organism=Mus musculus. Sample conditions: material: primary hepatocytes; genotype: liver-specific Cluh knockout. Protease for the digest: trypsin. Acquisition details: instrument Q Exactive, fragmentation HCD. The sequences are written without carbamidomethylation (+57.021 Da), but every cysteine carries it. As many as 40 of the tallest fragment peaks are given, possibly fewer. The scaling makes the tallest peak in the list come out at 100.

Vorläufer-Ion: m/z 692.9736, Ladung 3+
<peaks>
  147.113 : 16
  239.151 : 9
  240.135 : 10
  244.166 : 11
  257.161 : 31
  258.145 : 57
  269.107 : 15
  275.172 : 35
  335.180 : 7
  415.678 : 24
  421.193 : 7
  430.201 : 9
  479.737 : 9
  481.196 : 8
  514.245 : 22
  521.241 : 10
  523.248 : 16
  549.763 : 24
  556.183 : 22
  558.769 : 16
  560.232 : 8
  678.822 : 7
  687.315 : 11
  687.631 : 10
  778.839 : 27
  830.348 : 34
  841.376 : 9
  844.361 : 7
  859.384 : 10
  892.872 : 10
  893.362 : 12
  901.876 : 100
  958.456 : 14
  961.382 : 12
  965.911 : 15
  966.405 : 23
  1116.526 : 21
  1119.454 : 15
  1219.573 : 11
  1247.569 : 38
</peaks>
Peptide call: MHARDFTVSAMHGDMDQK [almost certain, 99%]
Elemental formula: C85H133N27O28S3 | Precursor mass error: +0.7 ppm | Intensity explained: 88% | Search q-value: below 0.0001 | Protein's organism: Mus musculus | Neutral mass: 2075.899 Da | Order not shown by the fragments: M1-H2, A3-T7, H12-D14
Ions assigned: 147.113 y1, 257.161 y2-H2O, 258.145 y2-NH3, 269.107 b2, 275.172 y2, 415.678 y7++, 421.193 b7-H2O++, 430.201 b7++, 479.737 b8++, 481.196 y8++, 514.245 b9-H2O++, 521.241 y4, 523.248 b9++, 549.763 b10-H2O++, 558.769 b10++, 560.232 y10++, 778.839 b14++, 830.348 y7, 841.376 b7-H2O, 844.361 b15++, 859.384 b7, 892.872 b16-H2O++, 893.362 b16-NH3++, 901.876 b16++, 958.456 b8, 961.382 y8, 965.911 b17++, 966.405 b17++ iso1, 1116.526 b10, 1119.454 y10, 1219.573 a11, 1247.569 b11